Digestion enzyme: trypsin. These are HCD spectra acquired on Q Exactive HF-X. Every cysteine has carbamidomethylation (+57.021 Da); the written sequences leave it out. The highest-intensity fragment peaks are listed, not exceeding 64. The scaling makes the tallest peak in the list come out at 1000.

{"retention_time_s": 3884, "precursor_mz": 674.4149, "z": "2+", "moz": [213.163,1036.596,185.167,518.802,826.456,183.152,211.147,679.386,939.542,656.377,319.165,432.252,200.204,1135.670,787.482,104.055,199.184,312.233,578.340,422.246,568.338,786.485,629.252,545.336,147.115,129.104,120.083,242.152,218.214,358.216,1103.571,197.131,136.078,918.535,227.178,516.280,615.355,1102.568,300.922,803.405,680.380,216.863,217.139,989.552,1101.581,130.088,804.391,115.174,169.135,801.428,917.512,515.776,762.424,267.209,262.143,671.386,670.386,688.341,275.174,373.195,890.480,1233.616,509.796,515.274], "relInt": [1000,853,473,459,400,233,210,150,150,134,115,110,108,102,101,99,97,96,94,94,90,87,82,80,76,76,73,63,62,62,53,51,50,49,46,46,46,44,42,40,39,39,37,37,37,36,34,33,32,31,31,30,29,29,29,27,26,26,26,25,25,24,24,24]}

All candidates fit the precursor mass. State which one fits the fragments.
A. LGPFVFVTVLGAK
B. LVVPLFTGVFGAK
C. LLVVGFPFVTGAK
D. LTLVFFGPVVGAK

Option B, LVVPLFTGVFGAK.

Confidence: 99%
Annotation: {"imm. F": 120.083, "y1-H2O": 129.104, "y1-NH3": 130.088, "y1": 147.115, "int VP-CO": 169.135, "int PL-CO": 183.152, "a2": 185.167, "int VP": 197.131, "int PL": 211.147, "b2": 213.163, "y3": 275.174, "b3": 312.233, "int PLF": 358.216, "y4": 422.246, "y10-H2O^2": 509.796, "y10^2": 518.802, "y11^2": 568.338, "y6": 578.340, "int PLFTGV": 615.355, "y7": 679.386, "y8": 826.456, "y9": 939.542, "y10": 1036.596, "y11": 1135.670}